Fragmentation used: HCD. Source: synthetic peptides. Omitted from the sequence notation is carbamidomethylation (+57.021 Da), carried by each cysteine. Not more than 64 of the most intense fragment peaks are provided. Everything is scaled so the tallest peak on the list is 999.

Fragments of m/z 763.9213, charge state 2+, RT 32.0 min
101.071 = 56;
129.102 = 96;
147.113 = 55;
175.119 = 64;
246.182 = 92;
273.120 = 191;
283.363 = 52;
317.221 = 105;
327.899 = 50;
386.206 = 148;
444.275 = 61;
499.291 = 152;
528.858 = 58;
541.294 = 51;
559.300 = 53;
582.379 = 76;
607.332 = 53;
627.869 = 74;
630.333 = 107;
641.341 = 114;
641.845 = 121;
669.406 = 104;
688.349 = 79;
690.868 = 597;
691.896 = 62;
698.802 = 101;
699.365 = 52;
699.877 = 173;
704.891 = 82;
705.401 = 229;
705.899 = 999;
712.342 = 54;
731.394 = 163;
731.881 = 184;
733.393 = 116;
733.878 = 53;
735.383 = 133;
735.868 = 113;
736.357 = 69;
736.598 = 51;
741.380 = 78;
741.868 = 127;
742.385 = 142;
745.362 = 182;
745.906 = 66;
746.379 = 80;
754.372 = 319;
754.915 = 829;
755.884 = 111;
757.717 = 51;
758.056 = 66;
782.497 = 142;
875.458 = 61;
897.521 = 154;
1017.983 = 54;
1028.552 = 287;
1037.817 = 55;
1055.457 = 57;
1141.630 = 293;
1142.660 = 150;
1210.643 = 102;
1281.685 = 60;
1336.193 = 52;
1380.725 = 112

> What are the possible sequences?
GSQILMDLSHKAVK
Confidence: 99%

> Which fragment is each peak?
754.915 p-H2O 2+, 690.868 b13 2+, 1141.630 y10, 1028.552 y9, 273.120 b3, 745.362 b7, 897.521 y8, 499.291 b5, 386.206 b4, 782.497 y7, 641.845 b12 2+ iso1, 641.341 b12 2+, 1380.725 b13, 630.333 b6, 317.221 y3, 669.406 y6, 1210.643 b11, 129.102 y1-H2O, 246.182 y2, 582.379 y5, 627.869 y11 2+, 691.896 y12 2+, 1281.685 b12, 101.071 Q immonium, 147.113 y1